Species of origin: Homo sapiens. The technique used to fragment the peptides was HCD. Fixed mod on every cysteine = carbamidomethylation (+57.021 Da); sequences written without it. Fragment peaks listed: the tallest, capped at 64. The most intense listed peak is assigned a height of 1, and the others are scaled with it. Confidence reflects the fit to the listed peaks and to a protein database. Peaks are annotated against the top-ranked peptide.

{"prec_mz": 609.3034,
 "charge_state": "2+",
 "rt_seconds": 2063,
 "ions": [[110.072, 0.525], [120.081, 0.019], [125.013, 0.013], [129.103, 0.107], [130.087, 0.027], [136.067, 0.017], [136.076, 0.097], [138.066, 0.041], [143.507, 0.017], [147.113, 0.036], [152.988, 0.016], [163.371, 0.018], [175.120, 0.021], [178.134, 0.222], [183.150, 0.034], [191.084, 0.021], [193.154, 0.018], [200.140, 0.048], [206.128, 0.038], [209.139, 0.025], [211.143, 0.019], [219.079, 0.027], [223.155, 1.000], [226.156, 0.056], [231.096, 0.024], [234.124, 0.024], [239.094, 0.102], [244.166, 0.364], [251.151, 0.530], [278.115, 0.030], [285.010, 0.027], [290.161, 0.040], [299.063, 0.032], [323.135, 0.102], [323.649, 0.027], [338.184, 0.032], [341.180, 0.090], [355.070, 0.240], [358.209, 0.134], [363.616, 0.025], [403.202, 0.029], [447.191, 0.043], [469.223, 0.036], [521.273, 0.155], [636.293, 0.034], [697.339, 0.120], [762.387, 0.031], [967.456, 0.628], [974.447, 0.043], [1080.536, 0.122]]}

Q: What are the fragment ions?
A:
| m/z | ion |
|---|---|
| 147.11 | y1 |
| 244.17 | y2 |
| 358.21 | y3 |
| 521.27 | y4 |
| 636.29 | y5 |
| 967.46 | y8 |
| 1080.54 | y9 |
| 251.15 | b2 |
| 338.18 | b3 |
| 469.22 | b4 |
| 697.34 | b6 |
| 974.45 | b8 |
| 129.10 | y1-H2O |
| 130.09 | y1-NH3 |
| 226.16 | y2-H2O |
| 341.18 | y3-NH3 |
| 223.16 | a2 |
| 191.08 | SM-CO internal |
| 219.08 | SM internal |
| 278.12 | YN internal |
| 447.19 | SMLD internal |
| 110.07 | immonium H |
| 136.08 | immonium Y |

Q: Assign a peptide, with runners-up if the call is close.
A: {"HISMLDYNPK": "near certain"}

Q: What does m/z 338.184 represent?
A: It is b3 at m/z 338.184: the first 3 residues (HIS), charge 1+.